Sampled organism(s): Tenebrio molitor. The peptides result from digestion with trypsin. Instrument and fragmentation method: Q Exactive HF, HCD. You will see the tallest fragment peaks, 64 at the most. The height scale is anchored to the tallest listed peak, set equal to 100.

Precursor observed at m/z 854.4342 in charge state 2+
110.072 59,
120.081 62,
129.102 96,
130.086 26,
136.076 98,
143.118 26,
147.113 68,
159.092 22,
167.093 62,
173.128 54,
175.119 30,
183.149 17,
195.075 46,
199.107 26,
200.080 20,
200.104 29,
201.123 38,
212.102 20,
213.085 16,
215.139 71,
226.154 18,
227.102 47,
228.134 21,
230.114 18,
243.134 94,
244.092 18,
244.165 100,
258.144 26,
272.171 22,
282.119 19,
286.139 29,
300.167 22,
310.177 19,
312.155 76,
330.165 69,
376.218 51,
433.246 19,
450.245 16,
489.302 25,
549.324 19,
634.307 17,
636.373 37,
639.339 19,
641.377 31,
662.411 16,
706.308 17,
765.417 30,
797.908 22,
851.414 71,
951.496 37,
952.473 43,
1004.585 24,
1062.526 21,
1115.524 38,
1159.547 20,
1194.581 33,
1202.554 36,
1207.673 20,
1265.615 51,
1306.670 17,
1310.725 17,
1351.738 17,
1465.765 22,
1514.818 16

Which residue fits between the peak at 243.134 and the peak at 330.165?
Gap 87.031: serine (S), residue mass 87.032.

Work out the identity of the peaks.
F immonium at 120.081 | y1-H2O at 129.102 | y1-NH3 at 130.086 | y1 at 147.113 | W immonium at 159.092 | a2 at 215.139 | b2 at 243.134 | y2-NH3 at 258.144 | b3-H2O at 312.155 | b3 at 330.165 | y3 at 376.218 | y4 at 489.302 | y5 at 636.373 | y6 at 765.417 | y7 at 951.496 | y8-NH3 at 1062.526 | y9 at 1194.581 | y10 at 1265.615

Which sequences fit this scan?
LESIADQWEFLTQK
Estimated probability: 99%